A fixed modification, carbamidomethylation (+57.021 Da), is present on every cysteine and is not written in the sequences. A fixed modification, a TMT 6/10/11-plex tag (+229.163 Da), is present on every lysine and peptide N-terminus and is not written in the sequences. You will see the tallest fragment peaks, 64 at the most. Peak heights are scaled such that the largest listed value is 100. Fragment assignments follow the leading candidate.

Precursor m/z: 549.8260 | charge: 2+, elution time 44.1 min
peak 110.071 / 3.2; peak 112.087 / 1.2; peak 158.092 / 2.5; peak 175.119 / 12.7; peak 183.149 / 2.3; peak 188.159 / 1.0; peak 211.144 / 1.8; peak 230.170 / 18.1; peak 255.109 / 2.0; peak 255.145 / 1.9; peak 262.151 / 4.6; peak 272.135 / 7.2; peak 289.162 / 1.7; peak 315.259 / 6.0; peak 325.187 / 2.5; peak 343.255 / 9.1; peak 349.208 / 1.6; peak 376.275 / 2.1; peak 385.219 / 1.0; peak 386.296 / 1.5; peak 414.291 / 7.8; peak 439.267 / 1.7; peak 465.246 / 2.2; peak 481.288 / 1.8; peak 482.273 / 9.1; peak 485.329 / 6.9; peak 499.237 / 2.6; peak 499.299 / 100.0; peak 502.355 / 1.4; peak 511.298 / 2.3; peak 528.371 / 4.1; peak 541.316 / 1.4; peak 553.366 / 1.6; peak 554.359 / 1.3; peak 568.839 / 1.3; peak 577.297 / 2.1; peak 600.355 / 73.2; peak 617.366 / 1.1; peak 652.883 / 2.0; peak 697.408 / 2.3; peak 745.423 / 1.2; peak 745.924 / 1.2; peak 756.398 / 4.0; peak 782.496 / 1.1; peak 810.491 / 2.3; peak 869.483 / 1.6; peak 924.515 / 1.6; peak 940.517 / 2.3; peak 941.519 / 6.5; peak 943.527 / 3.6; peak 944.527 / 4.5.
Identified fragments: 175.119 y(1), 289.162 y(2), 499.299 y(4), 756.398 y(7), 343.255 b(1), 414.291 b(2), 485.329 b(3), 600.355 b(4), 697.408 b(5), 810.491 b(6), 158.092 y(1)-NH3, 272.135 y(2)-NH3, 385.219 y(3)-NH3, 481.288 y(4)-H2O, 482.273 y(4)-NH3, 315.259 a(1), 386.296 a(2), 782.496 a(6), 541.316 parent-NH3++, 183.149 int PL-CO, 211.144 int PL, 325.187 int PLN, 112.087 Imm-R-NH3, 230.170 intact tag
First choice: LAADPLNR
Match probability: 0.99
Mods: only the fixed ones | Elemental formula: C45[13C]4H84N13[15N]O14 | Theoretical neutral mass: 1097.6396 Da | Share of listed intensity explained: 82% | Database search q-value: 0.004 | Precursor neutral mass: 1097.637 Da | Peptide ends: one end was not made by the enzyme

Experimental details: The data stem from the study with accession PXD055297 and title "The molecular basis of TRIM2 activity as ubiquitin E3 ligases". Species in the dataset: Homo sapiens and Mus musculus. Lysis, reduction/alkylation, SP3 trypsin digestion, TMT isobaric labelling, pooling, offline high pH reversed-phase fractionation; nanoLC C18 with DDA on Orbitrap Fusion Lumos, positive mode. Conditions of this sample: method: TMT isobaric labelling, high pH reversed-phase fractionation, nanoLC-MS/MS DDA; fraction: fraction 10. Enzyme: trypsin. How were the ions fragmented? By HCD.